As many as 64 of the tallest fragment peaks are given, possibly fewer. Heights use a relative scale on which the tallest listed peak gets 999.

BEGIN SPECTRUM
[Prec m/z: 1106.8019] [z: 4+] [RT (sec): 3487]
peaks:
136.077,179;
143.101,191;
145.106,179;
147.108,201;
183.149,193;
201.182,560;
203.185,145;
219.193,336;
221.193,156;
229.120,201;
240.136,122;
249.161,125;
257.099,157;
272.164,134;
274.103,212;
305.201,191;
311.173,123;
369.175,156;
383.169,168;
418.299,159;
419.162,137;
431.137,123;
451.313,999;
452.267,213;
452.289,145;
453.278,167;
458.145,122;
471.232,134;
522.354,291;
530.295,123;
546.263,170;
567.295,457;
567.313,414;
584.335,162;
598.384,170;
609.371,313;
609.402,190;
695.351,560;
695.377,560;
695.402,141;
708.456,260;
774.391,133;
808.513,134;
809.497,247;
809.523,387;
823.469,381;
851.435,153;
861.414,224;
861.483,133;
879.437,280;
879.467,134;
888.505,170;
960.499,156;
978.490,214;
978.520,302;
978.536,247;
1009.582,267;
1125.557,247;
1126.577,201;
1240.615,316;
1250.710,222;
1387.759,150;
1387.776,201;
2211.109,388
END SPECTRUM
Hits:
1. [+304.2054]-FDQPSVFDSSGEVGDITGLYLIDEEGVLQSVDVSAK[+304.2054] (90%)
Theoretical neutral mass: 4423.2420 Da | Precursor error: -14.3 ppm | Intensity explained: 35% | Bonds covered: 13 of 35 | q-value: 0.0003 | Source protein: Photosystem II reaction center Psb28 protein (Ahy_B02g058822, A0A445AFG8) | Species: Arachis hypogaea | Stretches of unproven order: P4-S5, F7-D8, S9-V27, L28-Q29, S30-V31
Marked peaks: 136.077 = Imm-Y, 274.103 = int SGE, 305.201 = y(3)++, 451.313 = y(1), 452.289 = b(1), 522.354 = y(2), 567.313 = b(2), 695.377 = b(3), 695.402 = y(11)-NH3++, 708.456 = y(4), 823.469 = y(5), 879.437 = b(5), 960.499 = b(6)-H2O, 978.520 = b(6), 1009.582 = y(7), 1240.615 = b(8), 1250.710 = y(9)

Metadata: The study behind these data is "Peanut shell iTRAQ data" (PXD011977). The sample was taken from Arachis hypogaea. Recorded for this sample: run type: fraction series; material: shell; extract: high-pH reversed-phase peptide fraction; itraq channels: mixed treatment conditions. The proteins had been digested by trypsin. The spectra were recorded on TripleTOF 5600.